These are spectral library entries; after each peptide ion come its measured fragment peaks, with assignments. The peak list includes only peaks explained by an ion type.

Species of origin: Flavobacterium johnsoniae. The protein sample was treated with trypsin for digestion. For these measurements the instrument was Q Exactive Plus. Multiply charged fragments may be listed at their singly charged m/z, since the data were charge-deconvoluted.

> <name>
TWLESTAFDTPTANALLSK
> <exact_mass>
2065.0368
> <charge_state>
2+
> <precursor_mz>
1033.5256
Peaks
- m/z 288.134 | ab 100.0 | annotation b2
- m/z 914.530 | ab 77.2 | annotation y9
- m/z 1015.582 | ab 51.9 | annotation y10
- m/z 1277.667 | ab 45.1 | annotation y12
- m/z 1348.715 | ab 44.2 | annotation y13
- m/z 1130.608 | ab 35.7 | annotation y11
- m/z 260.140 | ab 34.5 | annotation a2
- m/z 1536.791 | ab 32.5 | annotation y15
- m/z 1449.764 | ab 21.8 | annotation y14
- m/z 401.219 | ab 20.0 | annotation b3
- m/z 243.134 | ab 16.3 | annotation int(LE)
- m/z 530.262 | ab 12.9 | annotation b4
- m/z 234.146 | ab 12.3 | annotation y2
- m/z 1665.844 | ab 11.2 | annotation y16
- m/z 645.392 | ab 10.5 | annotation y6
- m/z 347.230 | ab 10.3 | annotation y3
- m/z 159.091 | ab 9.6 | annotation immonium W
- m/z 531.347 | ab 9.6 | annotation y5
- m/z 460.314 | ab 8.6 | annotation y4
- m/z 300.169 | ab 8.0 | annotation int(WL)
- m/z 599.281 | ab 5.7 | annotation b5-H2O
- m/z 383.205 | ab 5.1 | annotation b3-H2O
- m/z 147.113 | ab 4.9 | annotation y1
//
Confidence in the match: very strong